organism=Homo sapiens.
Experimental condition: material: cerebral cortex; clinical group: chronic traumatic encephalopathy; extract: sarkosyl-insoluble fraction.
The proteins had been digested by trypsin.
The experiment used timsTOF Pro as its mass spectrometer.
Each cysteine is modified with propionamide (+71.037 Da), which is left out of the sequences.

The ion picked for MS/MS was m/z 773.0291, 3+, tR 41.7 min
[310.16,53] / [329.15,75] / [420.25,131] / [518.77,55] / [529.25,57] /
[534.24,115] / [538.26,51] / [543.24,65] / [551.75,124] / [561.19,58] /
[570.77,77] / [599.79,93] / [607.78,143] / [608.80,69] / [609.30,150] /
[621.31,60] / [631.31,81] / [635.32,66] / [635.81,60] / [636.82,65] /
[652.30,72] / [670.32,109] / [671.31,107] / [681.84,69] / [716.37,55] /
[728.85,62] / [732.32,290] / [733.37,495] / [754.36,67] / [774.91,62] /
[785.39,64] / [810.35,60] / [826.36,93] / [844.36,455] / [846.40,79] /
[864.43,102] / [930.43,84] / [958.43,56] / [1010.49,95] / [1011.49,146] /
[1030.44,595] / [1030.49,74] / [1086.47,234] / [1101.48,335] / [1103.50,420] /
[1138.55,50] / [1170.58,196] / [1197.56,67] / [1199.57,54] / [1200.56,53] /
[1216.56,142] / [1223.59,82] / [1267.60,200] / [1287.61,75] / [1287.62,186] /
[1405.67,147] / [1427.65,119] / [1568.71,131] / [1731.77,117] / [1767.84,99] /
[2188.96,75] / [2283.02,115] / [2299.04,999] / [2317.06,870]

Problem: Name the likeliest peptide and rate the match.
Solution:
#1 QEAEKYPGAELAWCQEEHK (0.99)

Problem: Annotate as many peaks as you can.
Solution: y5 at 670.32, y6 at 844.36, y7 at 1030.44, y8 at 1101.48, y9^2 at 607.78, y13 at 1568.71, y14 at 1731.77, y15^2 at 930.43, y17^2 at 1030.49, y18 at 2188.96, b3 at 329.15, b7 at 846.40, b10 at 1103.50, b11 at 1216.56, b11^2 at 608.80, b12 at 1287.62, y5-H2O at 652.30, y6-H2O at 826.36, b6-NH3 at 732.32, b10-NH3 at 1086.47, b11-NH3 at 1199.57, b11-H2O^2 at 599.79, b12-H2O^2 at 635.32, b12-NH3^2 at 635.81, b13-NH3^2 at 728.85, precursor at 2317.06

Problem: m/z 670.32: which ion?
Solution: Peak m/z 670.32 -> y5: the last 5 residues (QEEHK), charge 1+.

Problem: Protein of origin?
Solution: 2-oxoglutarate dehydrogenase-like, mitochondrial (OGDHL, Q9ULD0), residues 929 to 947.